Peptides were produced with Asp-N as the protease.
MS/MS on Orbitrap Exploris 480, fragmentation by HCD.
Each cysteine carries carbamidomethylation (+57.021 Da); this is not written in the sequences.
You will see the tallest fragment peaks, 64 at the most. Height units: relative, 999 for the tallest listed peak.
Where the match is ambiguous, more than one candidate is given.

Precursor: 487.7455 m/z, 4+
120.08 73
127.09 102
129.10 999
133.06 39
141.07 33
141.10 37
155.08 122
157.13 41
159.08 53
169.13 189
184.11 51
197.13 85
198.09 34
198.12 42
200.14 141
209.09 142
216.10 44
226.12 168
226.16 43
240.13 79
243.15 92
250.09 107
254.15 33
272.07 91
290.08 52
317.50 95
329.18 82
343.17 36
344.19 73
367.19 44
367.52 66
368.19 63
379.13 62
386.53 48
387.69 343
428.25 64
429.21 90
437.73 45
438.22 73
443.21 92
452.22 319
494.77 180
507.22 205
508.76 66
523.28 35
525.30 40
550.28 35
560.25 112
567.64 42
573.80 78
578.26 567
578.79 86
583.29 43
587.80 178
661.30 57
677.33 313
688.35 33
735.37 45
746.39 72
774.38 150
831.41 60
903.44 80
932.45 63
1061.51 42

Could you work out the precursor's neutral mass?
In daltons, 1946.953, from (m/z − 1.00728) × 4.

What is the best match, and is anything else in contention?
NKGEMKGSAITGPVAKECA (confident, 98%)

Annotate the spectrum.
y2 at 250.09; y3 at 379.13; y4 at 507.22; y5 at 578.26; y6 at 677.33; y7 at 774.38; y7(2+) at 387.69; y8 at 831.41; y9 at 932.45; y10(2+) at 523.28; b2 at 243.15; b4 at 429.21; b5 at 560.25; b6 at 688.35; b9 at 903.44; b9(2+) at 452.22; b10(2+) at 508.76; b12(2+) at 587.80; b2-NH3 at 226.12; b9-H2O(2+) at 443.21; b12-H2O(2+) at 578.79; GP-CO internal at 127.09; SA-H2O internal at 141.07; GP internal at 155.08; SA internal at 159.08; PV-CO internal at 169.13; PV internal at 197.13; GSA-H2O internal at 198.09; AK internal at 200.14; GSA internal at 216.10; GPV internal at 254.15; EC-H2O internal at 272.07; EC internal at 290.08; AKE internal at 329.18; KGSA internal at 344.19; VAKE internal at 428.25; PVAKE internal at 525.30